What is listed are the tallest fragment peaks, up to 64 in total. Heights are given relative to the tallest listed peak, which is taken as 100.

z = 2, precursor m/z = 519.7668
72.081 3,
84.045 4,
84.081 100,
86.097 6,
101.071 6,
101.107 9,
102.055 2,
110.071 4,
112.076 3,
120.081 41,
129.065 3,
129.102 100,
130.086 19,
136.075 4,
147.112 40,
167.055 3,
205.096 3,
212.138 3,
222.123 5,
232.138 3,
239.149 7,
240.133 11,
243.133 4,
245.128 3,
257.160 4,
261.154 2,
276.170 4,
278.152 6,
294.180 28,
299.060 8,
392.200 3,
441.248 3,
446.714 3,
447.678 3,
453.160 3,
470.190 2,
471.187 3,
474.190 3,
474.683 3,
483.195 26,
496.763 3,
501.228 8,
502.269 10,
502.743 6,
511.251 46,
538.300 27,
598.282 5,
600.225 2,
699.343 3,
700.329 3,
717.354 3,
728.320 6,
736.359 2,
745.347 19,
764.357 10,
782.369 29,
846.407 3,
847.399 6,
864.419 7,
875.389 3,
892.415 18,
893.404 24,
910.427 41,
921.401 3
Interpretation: KQS[Formyl]EPFFK
Certainty: probable, 90%
Modifications: formylation on S3
Theoretical neutral mass: 1037.5182 Da
Precursor error: +0.8 ppm
Matched intensity: 82%
Bonds covered: 6 of 7
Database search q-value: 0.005
Protein: Glucose-6-phosphate 1-dehydrogenase (G6PD, P11413)
Organism: Homo sapiens
Residues the ladder does not order: S3-E4
Peak annotations:
84.045: imm. E-H2O
84.081: imm. K-NH3
101.071: imm. Q
101.107: a1
102.055: imm. E
120.081: imm. F
129.102: y1-H2O
130.086: y1-NH3
147.112: y1
239.149: b2-H2O
240.133: b2-NH3
245.128: internal-PF
257.160: b2
276.170: y2-H2O
294.180: y2
441.248: y3
446.714: b7++
470.190: internal-QS[Formyl]EP
501.228: b4
511.251: parent-NH3++
538.300: y4
598.282: b5
717.354: a6
728.320: b6-NH3
745.347: b6
764.357: y6-H2O
782.369: y6
864.419: a7
875.389: b7-NH3
892.415: b7
893.404: y7-NH3
910.427: y7

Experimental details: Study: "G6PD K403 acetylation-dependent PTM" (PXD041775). In terms of species, the sample is from Homo sapiens. Anti-Flag immunoprecipitation of G6PD, SDS-PAGE band excision, DTT/iodoacetamide, in-gel trypsin digestion, C18 desalting; nano reversed-phase LC (Reprosil, 60 min gradient), Q Exactive Plus positive mode, top-10 HCD. Cleavage enzyme: trypsin. Fragmented using HCD.